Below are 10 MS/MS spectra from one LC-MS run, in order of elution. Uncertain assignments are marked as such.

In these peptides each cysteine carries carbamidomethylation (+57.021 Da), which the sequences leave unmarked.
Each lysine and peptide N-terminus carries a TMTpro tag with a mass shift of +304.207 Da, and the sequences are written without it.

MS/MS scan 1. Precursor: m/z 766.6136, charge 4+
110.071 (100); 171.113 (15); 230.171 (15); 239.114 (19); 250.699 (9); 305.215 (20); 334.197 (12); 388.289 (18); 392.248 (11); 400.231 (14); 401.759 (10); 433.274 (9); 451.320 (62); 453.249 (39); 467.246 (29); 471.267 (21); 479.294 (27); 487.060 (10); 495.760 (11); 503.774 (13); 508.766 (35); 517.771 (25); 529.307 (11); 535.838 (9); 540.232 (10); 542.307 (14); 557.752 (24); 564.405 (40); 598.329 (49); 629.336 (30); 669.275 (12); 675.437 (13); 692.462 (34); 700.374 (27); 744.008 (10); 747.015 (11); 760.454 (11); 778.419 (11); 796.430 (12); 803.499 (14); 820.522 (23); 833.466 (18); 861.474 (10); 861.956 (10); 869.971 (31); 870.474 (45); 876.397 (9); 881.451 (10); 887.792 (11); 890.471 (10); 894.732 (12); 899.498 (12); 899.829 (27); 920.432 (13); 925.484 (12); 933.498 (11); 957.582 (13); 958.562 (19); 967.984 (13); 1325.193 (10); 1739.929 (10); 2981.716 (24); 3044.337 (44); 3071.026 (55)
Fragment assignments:
ion	m/z
immonium H	110.071
y10	870.474
y7	629.336
y8	700.374
y5	471.267
intact tag	305.215
y6	542.307
y4	400.231
b6-H3PO4	920.432
y9-NH3	796.430
b1	433.274
Suggested sequence: QS[+79.9663]SDSELMAQQHHAASTGLASAAGPAR
Confidence: low
Next best: QSS[+79.9663]DSELMAQQHHAASTGLASAAGPAR [very low]; QSSDS[+79.9663]ELMAQQHHAASTGLASAAGPAR [very low]

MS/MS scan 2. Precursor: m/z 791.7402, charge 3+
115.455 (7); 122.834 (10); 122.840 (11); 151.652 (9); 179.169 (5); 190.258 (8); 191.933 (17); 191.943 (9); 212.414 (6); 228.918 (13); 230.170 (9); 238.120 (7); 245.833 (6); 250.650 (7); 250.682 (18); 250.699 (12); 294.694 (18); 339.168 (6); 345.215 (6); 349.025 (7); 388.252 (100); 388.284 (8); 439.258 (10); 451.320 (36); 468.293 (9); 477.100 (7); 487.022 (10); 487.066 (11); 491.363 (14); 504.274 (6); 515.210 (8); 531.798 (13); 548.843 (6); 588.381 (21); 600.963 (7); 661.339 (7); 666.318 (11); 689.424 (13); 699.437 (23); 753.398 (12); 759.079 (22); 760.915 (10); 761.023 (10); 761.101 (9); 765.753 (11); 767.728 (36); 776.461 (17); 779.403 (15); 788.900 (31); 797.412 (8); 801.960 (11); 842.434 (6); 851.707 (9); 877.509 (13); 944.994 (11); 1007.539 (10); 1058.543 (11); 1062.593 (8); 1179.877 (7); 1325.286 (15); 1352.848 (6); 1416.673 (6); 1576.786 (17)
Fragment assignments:
ion	m/z
y1	451.320
y13^2	788.900
b4-H3PO4	699.437
precursor-H3PO4^3	759.079
y2	588.381
y2^2	294.694
y4	776.461
y13	1576.786
b4-H2O	779.403
y7^2	531.798
y3	689.424
y5	877.509
b3-H2O	666.318
y5^2	439.258
internal-PASGSN[+0.9840]	515.210
b4	797.412
y7	1062.593
y10^2	661.339
y3^2	345.215
Suggested sequence: T[+79.9663]PTLPASGSN[+0.9840]GQTSTHK
Confidence: fairly high

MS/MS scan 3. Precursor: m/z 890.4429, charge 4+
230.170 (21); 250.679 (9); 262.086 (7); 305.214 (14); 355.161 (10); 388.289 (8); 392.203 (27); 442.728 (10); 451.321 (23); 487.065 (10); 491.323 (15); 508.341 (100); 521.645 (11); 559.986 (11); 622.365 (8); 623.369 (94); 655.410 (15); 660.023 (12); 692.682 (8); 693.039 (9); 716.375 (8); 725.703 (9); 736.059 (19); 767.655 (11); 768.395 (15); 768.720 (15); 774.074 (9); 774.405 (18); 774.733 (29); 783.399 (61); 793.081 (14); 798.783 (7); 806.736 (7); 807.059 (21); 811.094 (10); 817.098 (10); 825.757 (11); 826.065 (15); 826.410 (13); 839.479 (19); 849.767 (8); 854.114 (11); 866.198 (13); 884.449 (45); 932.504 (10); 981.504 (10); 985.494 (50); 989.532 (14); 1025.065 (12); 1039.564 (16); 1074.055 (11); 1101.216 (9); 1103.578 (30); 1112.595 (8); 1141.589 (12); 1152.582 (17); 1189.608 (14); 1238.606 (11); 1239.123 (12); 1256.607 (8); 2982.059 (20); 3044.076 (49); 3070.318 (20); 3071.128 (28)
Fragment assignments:
ion	m/z
y2	508.341
y3	623.369
y4	783.399
y6	985.494
y5	884.449
b16-H3PO4^2	1103.578
y4^2	392.203
y1	451.321
b10-H3PO4^2	839.479
b16^2	1152.582
b16^3	768.720
b6^2	655.410
y2-NH3	491.323
intact tag	305.214
b14-H3PO4^2	989.532
y8	1141.589
y9-NH3	1238.606
y5^2	442.728
b12^2	981.504
b12-H3PO4^2	932.504
b15^3	725.703
b14^3	692.682
internal-TC	262.086
b17^3	806.736
Suggested sequence: KLSSERPS[+79.9663]SDGEGGVENGVTTCN[+0.9840]GK
Confidence: fairly high

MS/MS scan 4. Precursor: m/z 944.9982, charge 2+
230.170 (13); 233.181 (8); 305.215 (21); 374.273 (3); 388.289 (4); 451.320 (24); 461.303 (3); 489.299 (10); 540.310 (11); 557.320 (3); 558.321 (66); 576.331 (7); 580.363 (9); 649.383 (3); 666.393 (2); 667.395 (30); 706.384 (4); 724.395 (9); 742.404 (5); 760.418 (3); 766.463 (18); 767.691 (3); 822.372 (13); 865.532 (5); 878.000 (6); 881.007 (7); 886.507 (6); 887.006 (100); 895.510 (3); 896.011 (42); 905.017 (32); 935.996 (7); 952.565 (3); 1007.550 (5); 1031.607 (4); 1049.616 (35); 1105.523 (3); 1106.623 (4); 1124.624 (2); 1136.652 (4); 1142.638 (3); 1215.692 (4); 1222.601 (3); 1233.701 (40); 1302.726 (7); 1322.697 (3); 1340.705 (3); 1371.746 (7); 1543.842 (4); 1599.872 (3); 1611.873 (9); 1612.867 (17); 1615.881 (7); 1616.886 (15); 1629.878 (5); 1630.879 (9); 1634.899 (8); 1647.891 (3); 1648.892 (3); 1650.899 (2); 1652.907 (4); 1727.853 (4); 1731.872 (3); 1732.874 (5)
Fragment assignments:
ion	m/z
b3-H3PO4	558.321
precursor-H3PO4^2	896.011
y9	1233.701
y7	1049.616
y3	667.395
y1	451.320
intact tag	305.215
y4	766.463
b5-H2O	822.372
b2	489.299
y2	580.363
precursor-H2O^2	935.996
y10-H3PO4	1302.726
y5	865.532
b5-H3PO4	742.404
y8	1136.652
y9-H2O	1215.692
y7-H2O	1031.607
b9	1222.601
a1	374.273
b8-H2O	1105.523
a2	461.303
y3-H2O	649.383
y6	952.565
b11-H3PO4	1340.705
b9-H3PO4	1124.624
Suggested sequence: PSS[+79.9663]PSPSVVSEK
Confidence: high

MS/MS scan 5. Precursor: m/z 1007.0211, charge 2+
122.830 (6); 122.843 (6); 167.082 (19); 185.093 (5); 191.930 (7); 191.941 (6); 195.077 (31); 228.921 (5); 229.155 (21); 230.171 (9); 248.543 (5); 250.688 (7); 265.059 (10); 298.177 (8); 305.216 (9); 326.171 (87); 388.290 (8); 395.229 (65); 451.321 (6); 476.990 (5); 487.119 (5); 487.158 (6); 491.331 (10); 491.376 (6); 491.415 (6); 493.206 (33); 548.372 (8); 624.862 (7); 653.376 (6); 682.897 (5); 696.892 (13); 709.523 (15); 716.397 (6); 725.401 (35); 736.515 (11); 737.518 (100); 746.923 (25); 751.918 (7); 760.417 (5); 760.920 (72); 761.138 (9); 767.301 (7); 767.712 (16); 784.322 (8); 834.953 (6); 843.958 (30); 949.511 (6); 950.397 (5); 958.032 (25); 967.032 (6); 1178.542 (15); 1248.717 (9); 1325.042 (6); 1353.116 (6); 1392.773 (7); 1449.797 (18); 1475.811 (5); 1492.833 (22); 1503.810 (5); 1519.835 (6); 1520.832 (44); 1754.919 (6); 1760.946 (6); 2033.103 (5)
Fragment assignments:
ion	m/z
b1	737.518
b10^2	760.920
y4-H3PO4	395.229
b10	1520.832
b9^2	725.401
y4	493.206
b12-H3PO4^2	843.958
precursor-H3PO4^2	958.032
a10	1492.833
y2	229.155
b9	1449.797
a1	709.523
y13-H3PO4	1178.542
b8^2	696.892
internal-PS[+79.9663]	265.059
b6	1248.717
intact tag	305.216
y3-H3PO4	298.177
b10-H2O^2	751.918
b8	1392.773
b9-H2O^2	716.397
b7^2	653.376
b10-NH3	1503.810
Suggested sequence: KPGNNEGSGAPS[+79.9663]PL
Confidence: high

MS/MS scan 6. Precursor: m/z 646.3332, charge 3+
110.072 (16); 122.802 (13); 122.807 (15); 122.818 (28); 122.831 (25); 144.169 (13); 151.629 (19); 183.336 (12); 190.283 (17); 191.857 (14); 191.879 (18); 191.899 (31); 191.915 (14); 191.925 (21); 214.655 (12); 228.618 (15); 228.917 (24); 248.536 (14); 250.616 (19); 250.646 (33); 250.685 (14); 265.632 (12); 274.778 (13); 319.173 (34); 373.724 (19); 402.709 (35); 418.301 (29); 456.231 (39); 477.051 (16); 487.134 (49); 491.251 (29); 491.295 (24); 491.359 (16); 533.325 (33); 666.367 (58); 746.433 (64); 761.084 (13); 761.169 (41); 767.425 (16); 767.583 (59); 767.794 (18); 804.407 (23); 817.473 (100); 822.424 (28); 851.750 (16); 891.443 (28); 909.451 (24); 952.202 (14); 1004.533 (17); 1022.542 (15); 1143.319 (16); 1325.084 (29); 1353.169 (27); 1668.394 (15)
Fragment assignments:
ion	m/z
b5	817.473
b4	746.433
y6	666.367
y4	456.231
y3	319.173
b2	533.325
b1	418.301
y8-H3PO4	822.424
y9-H3PO4	909.451
immonium H	110.072
y4^2	228.618
y10-H3PO4	1022.542
Suggested sequence: LDNVALSSS[+79.9663]PIHSGR
Confidence: fairly high
Next best: LDNVALSS[+79.9663]SPIHSGR [very low]

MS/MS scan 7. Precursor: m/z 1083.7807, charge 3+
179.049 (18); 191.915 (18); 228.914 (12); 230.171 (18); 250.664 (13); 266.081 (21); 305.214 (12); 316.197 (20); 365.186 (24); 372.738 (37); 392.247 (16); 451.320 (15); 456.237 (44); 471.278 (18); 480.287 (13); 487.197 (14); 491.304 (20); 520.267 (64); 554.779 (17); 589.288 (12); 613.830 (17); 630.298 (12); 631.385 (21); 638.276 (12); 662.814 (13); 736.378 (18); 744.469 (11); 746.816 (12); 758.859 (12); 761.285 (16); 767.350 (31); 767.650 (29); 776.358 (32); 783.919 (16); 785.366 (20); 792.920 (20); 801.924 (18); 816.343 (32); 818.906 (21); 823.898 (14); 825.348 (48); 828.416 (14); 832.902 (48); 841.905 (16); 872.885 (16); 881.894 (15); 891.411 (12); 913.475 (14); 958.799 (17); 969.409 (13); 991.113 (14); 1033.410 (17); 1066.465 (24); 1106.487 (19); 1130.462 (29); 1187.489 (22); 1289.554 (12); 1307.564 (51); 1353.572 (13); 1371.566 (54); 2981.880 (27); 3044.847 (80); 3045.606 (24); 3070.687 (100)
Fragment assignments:
ion	m/z
b6-H3PO4^2	520.267
y13	1371.566
y13-CH4SO	1307.564
b5-H3PO4^2	456.237
b4-H3PO4^2	372.738
y10	1130.462
y10-CH4SO	1066.465
b3^2	365.186
y11	1187.489
b3-H3PO4	631.385
y2	266.081
b3-H3PO4^2	316.197
y1	179.049
y9	1033.410
b1	392.247
y9-CH4SO	969.409
y13-H2O	1353.572
intact tag	305.214
b4-H3PO4	744.469
Suggested sequence: SRT[+79.9663]LS[+79.9663]QSSES[+79.9663]GTLPSGPPGHTM[+15.9949]EVSC
Confidence: very low
Next best: SRT[+79.9663]LS[+79.9663]QSS[+79.9663]ESGTLPSGPPGHTM[+15.9949]EVSC [very low]; SRT[+79.9663]LS[+79.9663]QSSESGT[+79.9663]LPSGPPGHTM[+15.9949]EVSC [very low]; SRT[+79.9663]LS[+79.9663]QS[+79.9663]SESGTLPSGPPGHTM[+15.9949]EVSC [very low]

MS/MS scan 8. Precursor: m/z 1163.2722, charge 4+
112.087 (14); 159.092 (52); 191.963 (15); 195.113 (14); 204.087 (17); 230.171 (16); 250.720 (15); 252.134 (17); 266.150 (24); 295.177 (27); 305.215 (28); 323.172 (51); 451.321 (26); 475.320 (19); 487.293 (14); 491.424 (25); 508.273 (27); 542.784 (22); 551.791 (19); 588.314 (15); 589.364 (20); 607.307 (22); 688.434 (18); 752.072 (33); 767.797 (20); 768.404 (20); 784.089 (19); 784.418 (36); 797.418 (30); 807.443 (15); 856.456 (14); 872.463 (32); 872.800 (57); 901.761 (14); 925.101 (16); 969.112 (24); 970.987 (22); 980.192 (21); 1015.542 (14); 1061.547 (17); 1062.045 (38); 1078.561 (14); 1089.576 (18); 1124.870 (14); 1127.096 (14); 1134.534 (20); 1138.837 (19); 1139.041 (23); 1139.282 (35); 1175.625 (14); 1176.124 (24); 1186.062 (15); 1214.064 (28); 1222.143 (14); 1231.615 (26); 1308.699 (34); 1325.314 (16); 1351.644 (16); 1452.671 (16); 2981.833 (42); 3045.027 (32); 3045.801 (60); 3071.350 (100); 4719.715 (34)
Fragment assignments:
ion	m/z
immonium W	159.092
y4	797.418
y17^2	1214.064
intact tag	305.215
y1	451.321
b9-H3PO4	1231.615
y12^2	970.987
b3	589.364
b2	475.320
b4	688.434
y19^2	1351.644
y21^2	1452.671
y9^2	856.456
b7-H3PO4	1015.542
Suggested sequence: AVNVS[+79.9663]EESEWTEN[+0.9840]SFQGGQEDGGDDKETHGECK at M+1
Confidence: low
Next best: AVNVS[+79.9663]EESEWTENSFQGGQEDGGDDKETHGECK at M+2 [very low]; AVNVS[+79.9663]EESEWTENSFQ[+0.9840]GGQEDGGDDKETHGECK at M+1 [very low]

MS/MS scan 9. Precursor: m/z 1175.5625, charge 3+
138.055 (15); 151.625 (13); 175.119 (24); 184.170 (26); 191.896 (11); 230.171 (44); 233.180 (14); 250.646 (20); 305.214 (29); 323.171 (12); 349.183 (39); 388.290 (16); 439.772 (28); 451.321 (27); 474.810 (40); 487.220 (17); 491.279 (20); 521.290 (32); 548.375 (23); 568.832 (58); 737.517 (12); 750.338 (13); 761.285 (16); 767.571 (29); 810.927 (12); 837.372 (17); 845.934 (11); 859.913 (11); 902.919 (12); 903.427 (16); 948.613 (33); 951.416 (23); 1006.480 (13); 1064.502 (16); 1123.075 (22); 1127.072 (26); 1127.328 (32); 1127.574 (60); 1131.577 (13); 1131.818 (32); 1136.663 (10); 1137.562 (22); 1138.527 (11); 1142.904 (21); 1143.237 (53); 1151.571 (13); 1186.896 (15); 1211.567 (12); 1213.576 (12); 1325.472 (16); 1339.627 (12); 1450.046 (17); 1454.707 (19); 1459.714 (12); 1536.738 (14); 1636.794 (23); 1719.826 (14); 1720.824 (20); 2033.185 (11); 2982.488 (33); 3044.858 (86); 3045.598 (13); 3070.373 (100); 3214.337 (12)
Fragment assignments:
ion	m/z
b6-H3PO4^2	568.832
y3	349.183
intact tag	305.214
y1	175.119
y10	951.416
y17 isotope	1720.824
y9	837.372
y11	1064.502
y17	1719.826
y8	750.338
y12	1211.567
y13	1339.627
b6-H3PO4	1136.663
Suggested sequence: T[+79.9663]N[+0.9840]GKGSPEEQSPSPVQFINSTGAGDSSR at M+1
Confidence: fairly high

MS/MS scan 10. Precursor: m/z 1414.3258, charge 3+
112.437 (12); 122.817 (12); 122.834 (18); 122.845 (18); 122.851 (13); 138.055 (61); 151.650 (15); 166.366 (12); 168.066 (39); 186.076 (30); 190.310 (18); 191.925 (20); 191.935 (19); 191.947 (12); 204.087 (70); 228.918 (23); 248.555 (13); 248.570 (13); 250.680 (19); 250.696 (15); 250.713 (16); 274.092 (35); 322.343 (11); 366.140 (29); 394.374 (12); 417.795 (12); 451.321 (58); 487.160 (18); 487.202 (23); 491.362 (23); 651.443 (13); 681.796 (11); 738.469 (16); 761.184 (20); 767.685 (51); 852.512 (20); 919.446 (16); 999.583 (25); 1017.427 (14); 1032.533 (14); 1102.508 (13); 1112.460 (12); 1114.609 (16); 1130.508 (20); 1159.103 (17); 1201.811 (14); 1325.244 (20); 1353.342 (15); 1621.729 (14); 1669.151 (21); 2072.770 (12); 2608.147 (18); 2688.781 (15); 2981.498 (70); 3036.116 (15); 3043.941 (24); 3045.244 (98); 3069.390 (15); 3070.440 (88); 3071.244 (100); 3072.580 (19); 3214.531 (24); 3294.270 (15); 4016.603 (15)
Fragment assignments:
ion	m/z
y1	451.321
y6	999.583
y5	852.512
b7	1130.508
y4	738.469
y7	1114.609
b6-H3PO4	919.446
b7-H3PO4	1032.533
b6	1017.427
y3	651.443
a7	1102.508
Suggested sequence: SNS[+79.9663]TDQISFS[+79.9663]PGDNQAQSEIGEQQLDFNSTVK at M+1
Confidence: very low
Next best: SNST[+79.9663]DQISFS[+79.9663]PGDNQAQSEIGEQQLDFNSTVK at M+1 [very low]; S[+79.9663]NSTDQISFS[+79.9663]PGDNQAQSEIGEQQLDFNSTVK at M+1 [very low]; SNS[+79.9663]TDQIS[+79.9663]FSPGDNQAQSEIGEQQLDFNSTVK at M+1 [very low]

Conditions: Origin (species): Mus musculus. The study characterises knock-in mice carrying a human autism-linked Dyrk1a frameshift mutation (I48K) and tests whether early chronic lithium treatment rescues their phenotypes. Whole-brain phospho-proteomes were compared between wild-type and mutant mice, vehicle- or lithium-treated, at postnatal day 21. Only two fraction runs are deposited, so each run likely holds several conditions. Conditions of this sample: material: whole brain; time: postnatal day 21; extract: phosphopeptide immunoaffinity enrichment. The digest was prepared with trypsin. Acquisition: HCD on Orbitrap Fusion.